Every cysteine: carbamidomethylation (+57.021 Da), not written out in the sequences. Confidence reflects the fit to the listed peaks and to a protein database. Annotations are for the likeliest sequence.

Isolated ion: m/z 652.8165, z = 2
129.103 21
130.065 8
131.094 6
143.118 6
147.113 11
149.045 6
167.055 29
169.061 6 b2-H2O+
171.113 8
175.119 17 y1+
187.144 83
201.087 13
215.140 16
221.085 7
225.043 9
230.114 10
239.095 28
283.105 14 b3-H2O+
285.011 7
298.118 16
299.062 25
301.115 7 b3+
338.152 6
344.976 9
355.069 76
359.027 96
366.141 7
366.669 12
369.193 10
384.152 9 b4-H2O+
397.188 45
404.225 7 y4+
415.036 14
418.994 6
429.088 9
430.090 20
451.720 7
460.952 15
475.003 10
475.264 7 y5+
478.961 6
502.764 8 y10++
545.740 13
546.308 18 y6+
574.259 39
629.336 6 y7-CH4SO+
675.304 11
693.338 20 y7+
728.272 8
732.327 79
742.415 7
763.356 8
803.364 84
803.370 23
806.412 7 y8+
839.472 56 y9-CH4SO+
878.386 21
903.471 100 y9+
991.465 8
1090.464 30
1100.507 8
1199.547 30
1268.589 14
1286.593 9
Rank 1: EGNTPLM[Oxidation]AAASAR
Confidence: very high
Other possibilities: none
Monoisotopic mass: 1303.6190 Da
Organism: Flavobacterium johnsoniae
Neutral mass: 1303.618 Da
Residues the ladder does not order: E1-N3, A10-A12

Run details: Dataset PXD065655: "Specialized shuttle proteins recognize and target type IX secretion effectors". The analysed material came from Flavobacterium johnsoniae. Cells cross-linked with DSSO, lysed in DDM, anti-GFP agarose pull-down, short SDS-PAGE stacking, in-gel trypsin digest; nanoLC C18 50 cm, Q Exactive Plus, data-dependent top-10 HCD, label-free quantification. Sample details: strain: CJ1827 (streptomycin-resistant derivative of ATCC 17061); material: cell lysate; medium: Casitone Yeast Extract (CYE); extract: anti-GFP co-immunoprecipitation after DSSO cross-linking. Digestion enzyme: trypsin. Instrument used: Q Exactive Plus. Processing: isotope clusters collapsed and converted to charge 1; other peaks left as measured.